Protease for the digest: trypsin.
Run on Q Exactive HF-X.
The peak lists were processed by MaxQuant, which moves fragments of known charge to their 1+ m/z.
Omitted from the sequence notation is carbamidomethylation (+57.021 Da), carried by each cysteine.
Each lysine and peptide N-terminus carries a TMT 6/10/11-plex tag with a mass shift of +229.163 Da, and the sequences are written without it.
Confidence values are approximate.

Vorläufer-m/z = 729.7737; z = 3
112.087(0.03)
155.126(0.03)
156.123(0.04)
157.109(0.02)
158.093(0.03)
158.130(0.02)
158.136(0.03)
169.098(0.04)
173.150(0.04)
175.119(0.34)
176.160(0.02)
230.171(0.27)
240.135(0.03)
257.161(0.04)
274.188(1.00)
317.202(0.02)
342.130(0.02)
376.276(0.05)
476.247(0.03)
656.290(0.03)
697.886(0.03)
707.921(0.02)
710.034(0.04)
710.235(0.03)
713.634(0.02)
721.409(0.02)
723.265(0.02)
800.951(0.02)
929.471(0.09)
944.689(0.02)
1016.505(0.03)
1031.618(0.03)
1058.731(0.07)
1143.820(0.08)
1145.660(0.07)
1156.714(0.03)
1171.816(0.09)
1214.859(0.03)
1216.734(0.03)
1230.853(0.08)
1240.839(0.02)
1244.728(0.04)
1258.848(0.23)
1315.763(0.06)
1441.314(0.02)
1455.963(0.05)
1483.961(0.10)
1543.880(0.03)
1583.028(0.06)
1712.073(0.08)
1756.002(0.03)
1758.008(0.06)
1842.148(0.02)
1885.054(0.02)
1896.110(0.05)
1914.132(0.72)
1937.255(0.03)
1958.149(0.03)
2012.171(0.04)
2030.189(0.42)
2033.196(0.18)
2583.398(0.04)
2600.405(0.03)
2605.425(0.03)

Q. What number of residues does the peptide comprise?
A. 14 residues in total.

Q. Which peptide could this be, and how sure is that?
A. KKNLSPGAVESDVR 0.99

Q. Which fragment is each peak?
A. Imm-R-NH3 = 112.087; y(1)-H2O = 157.109; y(1)-NH3 = 158.093; y(1) = 175.119; tag ion = 230.171; y(2)-NH3 = 257.161; y(2) = 274.188; y(4) = 476.247; y(13)²⁺ = 800.951; y(9) = 929.471; b(2) = 944.689; y(10) = 1016.505; b(3) = 1058.731; a(4) = 1143.820; b(4) = 1171.816; a(5) = 1230.853; b(5)-H2O = 1240.839; b(5) = 1258.848; a(8) = 1455.963; b(8) = 1483.961; b(9) = 1583.028; b(10) = 1712.073; b(12)-H2O = 1896.110; b(12) = 1914.132

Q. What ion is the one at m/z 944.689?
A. Assignment for m/z 944.689: b(2), i.e. the first 2 residues (KK), charge 1+.

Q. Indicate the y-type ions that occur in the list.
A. y1, y2, y4, y9, y10 and y13.

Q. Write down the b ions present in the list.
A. b2, b3, b4, b5, b8, b9, b10 and b12.

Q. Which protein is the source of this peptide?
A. Coatomer subunit alpha (COPA, P53621), residues 169 to 182.